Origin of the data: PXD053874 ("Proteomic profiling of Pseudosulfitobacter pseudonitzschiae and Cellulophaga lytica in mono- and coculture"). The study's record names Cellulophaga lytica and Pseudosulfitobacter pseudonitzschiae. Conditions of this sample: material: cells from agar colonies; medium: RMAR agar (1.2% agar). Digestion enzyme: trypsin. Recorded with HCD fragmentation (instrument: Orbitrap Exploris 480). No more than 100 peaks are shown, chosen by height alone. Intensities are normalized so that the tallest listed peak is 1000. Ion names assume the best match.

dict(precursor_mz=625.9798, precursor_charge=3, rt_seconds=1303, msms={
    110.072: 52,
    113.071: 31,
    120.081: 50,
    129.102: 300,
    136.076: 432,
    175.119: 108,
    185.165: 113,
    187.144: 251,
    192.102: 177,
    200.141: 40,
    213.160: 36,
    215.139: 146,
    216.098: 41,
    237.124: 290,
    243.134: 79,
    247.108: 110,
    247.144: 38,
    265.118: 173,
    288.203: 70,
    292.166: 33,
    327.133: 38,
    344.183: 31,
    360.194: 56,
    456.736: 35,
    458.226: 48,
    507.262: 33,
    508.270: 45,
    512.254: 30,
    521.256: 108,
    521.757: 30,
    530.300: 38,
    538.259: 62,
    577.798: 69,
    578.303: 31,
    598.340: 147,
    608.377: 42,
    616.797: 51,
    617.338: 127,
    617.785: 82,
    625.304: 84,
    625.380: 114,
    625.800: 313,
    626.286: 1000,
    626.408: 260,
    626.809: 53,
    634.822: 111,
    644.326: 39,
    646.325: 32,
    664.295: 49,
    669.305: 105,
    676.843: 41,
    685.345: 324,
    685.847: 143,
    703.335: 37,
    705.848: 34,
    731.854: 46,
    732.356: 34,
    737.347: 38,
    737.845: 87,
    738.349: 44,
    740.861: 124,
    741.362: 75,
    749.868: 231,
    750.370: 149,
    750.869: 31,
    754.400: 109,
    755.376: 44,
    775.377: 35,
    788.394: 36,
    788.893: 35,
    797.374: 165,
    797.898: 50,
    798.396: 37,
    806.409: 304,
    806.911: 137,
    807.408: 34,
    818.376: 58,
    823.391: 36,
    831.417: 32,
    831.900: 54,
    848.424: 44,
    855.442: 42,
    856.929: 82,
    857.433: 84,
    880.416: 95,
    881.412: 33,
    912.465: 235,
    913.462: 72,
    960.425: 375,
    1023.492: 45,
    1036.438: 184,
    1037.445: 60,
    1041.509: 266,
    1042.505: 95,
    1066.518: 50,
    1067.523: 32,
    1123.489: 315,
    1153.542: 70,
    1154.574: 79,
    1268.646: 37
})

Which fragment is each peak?
H immonium 110.07, Y immonium 136.08, y1 175.12, TL-CO internal 187.14, TL internal 215.14, TN internal 216.10, a2 237.12, LE internal 243.13, b2-H2O 247.11, b2 265.12, TLE internal 344.18, b3-H2O 360.19, y8 2+ 456.74, LETN internal 458.23, y9-H2O 2+ 512.25, y9 2+ 521.26, y9 2+ M+1 521.76, y4 530.30, y10 2+ 577.80, y10 2+ M+1 578.30, y5 617.34, y11 2+ 634.82, y12 2+ 685.35, y12 2+ M+1 685.85, y13-H2O 2+ 740.86, y13-H2O 2+ M+1 741.36, y13 2+ 749.87, y13 2+ M+1 750.37, y13 2+ M+2 750.87, y6 754.40, y14-NH3 2+ 797.90, y14-NH3 2+ M+1 798.40, y14 2+ 806.41, y14 2+ M+1 806.91, y14 2+ M+2 807.41, y15-NH3 2+ 848.42, y7 855.44, y15 2+ 856.93, y15 2+ M+1 857.43, y8 912.47, y8 M+1 913.46, y9-H2O 1023.49, y9 1041.51, y9 M+1 1042.51, y11 1268.65

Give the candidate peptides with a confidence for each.
YTLETNIEGTHSNIQR
Conf.: 99%
Not ruled out: none in contention

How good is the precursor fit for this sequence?
Since the calculated m/z is 625.9780, the error works out to +2.8 ppm.

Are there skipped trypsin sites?
No missed cleavages.

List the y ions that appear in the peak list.
y1, y4, y5, y6, y7, y8, y9, y10, y11, y12, y13, y14 and y15.